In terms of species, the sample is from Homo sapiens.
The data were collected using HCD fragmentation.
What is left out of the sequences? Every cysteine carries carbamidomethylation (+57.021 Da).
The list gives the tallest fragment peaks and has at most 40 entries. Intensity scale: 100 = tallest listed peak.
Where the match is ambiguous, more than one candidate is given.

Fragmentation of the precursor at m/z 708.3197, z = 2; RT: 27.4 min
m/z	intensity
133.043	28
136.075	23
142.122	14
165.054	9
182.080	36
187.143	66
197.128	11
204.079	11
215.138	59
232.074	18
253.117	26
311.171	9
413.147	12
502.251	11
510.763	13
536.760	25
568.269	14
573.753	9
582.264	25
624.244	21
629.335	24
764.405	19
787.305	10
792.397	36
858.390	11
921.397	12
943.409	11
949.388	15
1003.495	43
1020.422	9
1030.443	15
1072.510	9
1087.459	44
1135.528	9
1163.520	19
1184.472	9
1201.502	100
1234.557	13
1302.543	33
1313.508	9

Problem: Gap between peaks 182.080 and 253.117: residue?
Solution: It works out to 71.037, which fits alanine (A) (residue mass 71.037).

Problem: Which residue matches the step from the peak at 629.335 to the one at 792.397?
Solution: The peaks are 163.062 apart, matching tyrosine (Y) with residue mass 163.063.

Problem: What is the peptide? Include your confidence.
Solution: LTNGSRYPNCAY
Posterior probability: 0.99

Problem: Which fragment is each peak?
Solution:
immonium C(cam): 133.04
immonium Y: 136.08
y1: 182.08
a2: 187.14
b2-H2O: 197.13
CA-CO internal: 204.08
b2: 215.14
CA internal: 232.07
y2: 253.12
b3-H2O: 311.17
y3: 413.15
b9++: 502.25
b10-NH3++: 573.75
b10++: 582.26
y5: 624.24
b6: 629.34
a7: 764.41
y6: 787.31
b7: 792.40
y7: 943.41
b9: 1003.50
y8: 1030.44
y9: 1087.46
a10: 1135.53
b10: 1163.52
y10-NH3: 1184.47
y10: 1201.50
b11: 1234.56
y11: 1302.54